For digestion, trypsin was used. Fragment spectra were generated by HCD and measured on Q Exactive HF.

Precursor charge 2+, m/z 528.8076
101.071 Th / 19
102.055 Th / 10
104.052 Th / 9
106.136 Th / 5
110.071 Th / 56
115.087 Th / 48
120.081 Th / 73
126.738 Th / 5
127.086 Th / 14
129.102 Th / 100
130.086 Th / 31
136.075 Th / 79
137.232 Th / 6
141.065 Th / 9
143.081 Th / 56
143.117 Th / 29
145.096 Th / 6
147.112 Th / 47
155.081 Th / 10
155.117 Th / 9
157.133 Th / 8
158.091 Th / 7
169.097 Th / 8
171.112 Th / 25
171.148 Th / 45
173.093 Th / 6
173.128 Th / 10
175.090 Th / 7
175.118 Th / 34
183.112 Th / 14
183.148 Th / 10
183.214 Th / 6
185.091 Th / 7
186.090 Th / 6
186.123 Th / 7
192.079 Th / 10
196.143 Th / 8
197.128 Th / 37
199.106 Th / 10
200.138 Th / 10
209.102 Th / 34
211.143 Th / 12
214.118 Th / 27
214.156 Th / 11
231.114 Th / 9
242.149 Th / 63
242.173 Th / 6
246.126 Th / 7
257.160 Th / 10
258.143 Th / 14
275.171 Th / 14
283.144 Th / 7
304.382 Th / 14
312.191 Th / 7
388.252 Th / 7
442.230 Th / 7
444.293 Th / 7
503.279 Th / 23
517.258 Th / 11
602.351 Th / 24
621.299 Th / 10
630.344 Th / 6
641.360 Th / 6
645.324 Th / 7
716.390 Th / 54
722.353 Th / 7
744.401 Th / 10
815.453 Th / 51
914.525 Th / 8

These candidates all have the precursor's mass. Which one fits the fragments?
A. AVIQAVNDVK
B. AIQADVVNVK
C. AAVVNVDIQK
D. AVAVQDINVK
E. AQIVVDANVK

Option C: AAVVNVDIQK. For the b and y ions, the match counts are 2 for A, 1 for B, 10 for C, 5 for D and 1 for E.

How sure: secure, 99%
Annotation: 147.112 = y1 | 275.171 = y2 | 388.252 = y3 | 503.279 = y4 | 602.351 = y5 | 716.390 = y6 | 815.453 = y7 | 914.525 = y8 | 143.081 = b2 | 242.149 = b3 | 129.102 = y1-H2O | 130.086 = y1-NH3 | 257.160 = y2-H2O | 258.143 = y2-NH3 | 115.087 = a2 | 214.156 = a3 | 442.230 = internal NVDI | 101.071 = Q immonium